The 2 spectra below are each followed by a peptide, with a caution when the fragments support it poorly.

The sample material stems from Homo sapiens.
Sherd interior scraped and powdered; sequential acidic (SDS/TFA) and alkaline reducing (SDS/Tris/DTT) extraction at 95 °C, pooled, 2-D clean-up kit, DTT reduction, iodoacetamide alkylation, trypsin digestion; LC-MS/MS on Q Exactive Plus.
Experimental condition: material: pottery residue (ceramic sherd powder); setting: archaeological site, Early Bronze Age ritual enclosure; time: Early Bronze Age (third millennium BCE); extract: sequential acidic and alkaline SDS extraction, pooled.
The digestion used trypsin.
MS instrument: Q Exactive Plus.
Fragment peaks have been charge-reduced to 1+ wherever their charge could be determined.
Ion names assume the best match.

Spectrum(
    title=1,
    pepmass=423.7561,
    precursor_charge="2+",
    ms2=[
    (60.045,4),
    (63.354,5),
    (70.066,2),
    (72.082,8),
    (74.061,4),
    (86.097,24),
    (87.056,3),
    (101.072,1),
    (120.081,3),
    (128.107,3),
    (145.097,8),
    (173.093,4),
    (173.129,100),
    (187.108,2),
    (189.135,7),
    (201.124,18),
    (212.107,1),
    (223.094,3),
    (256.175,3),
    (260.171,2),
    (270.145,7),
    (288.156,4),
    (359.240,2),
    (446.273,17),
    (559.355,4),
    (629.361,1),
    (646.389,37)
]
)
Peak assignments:
ion	m/z
y4	446.273
y5 +L	559.355
y6 +S	646.389
b2 +SL	201.124
b3 +S	288.156
y6-NH3	629.361
b3-H2O	270.145
a1	60.045
a2	173.129
immonium L/I	86.097
Possible identities:
  SLSLLASR (confidence 90%)
Error: +0.7 ppm
Explained intensity: 78%
Organism: Homo sapiens
Order taken from the database: S1-L2, L5-R8

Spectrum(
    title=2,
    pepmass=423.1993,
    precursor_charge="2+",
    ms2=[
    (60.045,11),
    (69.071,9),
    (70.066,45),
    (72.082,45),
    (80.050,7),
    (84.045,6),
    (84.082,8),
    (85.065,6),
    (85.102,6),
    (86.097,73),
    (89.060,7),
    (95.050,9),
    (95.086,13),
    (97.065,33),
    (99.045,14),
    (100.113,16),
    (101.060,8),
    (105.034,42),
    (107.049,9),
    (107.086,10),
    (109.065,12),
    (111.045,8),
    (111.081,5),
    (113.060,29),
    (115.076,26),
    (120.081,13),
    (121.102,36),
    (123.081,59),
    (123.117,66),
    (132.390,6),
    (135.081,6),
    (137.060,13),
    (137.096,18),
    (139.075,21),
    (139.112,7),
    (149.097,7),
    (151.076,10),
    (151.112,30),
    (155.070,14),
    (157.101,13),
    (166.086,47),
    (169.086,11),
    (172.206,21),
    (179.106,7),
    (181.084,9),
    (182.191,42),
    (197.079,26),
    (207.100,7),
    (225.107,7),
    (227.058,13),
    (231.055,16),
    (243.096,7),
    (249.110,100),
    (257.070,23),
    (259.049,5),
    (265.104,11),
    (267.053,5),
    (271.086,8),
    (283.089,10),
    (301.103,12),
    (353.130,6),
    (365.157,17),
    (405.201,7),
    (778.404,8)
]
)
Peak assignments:
ion	m/z
y3 +EEK	405.201
a1	84.045
immonium S	60.045
immonium K-NH3	84.082
immonium L/I	86.097
Possible identities:
  (pyro)-QLSEEEK (confidence 60%)